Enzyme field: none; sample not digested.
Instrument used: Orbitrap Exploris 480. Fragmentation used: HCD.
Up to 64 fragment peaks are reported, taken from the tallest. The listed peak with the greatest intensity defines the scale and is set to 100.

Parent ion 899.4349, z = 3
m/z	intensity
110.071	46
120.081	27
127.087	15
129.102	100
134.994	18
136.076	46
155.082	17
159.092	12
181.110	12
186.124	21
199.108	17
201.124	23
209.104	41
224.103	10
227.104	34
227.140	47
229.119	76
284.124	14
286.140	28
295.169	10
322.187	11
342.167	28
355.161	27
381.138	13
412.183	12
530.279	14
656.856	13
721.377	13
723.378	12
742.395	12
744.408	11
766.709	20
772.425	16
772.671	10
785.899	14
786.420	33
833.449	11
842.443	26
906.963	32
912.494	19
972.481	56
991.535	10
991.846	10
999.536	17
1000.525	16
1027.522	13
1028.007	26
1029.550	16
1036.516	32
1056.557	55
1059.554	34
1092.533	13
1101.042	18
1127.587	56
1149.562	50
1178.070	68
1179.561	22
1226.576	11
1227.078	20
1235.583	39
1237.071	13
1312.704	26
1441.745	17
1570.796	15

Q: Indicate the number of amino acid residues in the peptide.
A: The peptide is 24 residues long.

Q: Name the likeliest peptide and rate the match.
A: [+42.0106]-ALDGPEQMELEEGKAGSGLRQYYL
Match confidence: near certain, 99%

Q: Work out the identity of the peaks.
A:
- 127.087: internal-GP-CO
- 136.076: imm. Y
- 155.082: internal-GP
- 186.124: internal-GK
- 199.108: internal-PE-CO
- 201.124: internal-LD-CO
- 227.104: internal-PE
- 227.140: b2+
- 229.119: internal-LD
- 284.124: internal-GPE
- 286.140: internal-LDG
- 295.169: y2+
- 342.167: b3+
- 355.161: internal-PEQ
- 412.183: internal-GPEQ
- 656.856: y12++
- 721.377: y13++
- 742.395: y5+
- 785.899: y14++
- 842.443: y15++
- 906.963: y16++
- 912.494: y7+
- 972.481: y17++
- 999.536: y8+
- 1028.007: y18-NH3++
- 1036.516: y18++
- 1056.557: y9+
- 1092.533: y19-NH3++
- 1101.042: y19++
- 1127.587: y10+
- 1149.562: y20++
- 1178.070: y21++
- 1226.576: y22-H2O++
- 1227.078: y22-NH3++
- 1235.583: y22++
- 1312.704: y12+
- 1441.745: y13+
- 1570.796: y14+